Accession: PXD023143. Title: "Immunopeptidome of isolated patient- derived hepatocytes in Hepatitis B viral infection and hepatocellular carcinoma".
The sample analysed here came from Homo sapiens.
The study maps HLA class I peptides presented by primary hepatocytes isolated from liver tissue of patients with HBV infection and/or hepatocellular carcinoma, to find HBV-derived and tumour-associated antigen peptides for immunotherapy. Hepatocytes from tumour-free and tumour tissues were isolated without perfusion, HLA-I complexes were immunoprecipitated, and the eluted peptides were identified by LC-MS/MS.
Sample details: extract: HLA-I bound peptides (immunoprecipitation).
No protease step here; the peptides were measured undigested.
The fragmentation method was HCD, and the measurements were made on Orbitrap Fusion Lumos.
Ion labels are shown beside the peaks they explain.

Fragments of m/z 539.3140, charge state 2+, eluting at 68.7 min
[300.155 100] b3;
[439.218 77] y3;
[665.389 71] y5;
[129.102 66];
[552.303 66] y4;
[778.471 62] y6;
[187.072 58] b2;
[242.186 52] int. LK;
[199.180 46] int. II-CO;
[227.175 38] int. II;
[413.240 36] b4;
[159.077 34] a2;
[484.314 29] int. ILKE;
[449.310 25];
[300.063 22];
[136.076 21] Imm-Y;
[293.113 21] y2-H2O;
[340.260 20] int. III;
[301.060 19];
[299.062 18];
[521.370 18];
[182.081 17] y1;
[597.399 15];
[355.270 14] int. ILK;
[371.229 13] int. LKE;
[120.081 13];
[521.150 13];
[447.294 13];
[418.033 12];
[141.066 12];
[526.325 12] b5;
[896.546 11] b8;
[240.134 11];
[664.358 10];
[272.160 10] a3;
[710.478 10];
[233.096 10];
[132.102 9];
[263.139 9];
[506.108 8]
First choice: GEIIILKEY 0.99
Modified residues: none
Chemical formula: C51H84N10O15
Intensity explained: 72%
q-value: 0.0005
Source protein: SH3 domain-containing protein 19 (SH3D19, Q5HYK7)
Residues: 595-603
Organism: Homo sapiens
Residues whose order the peaks leave open: G1-E2, K7-E8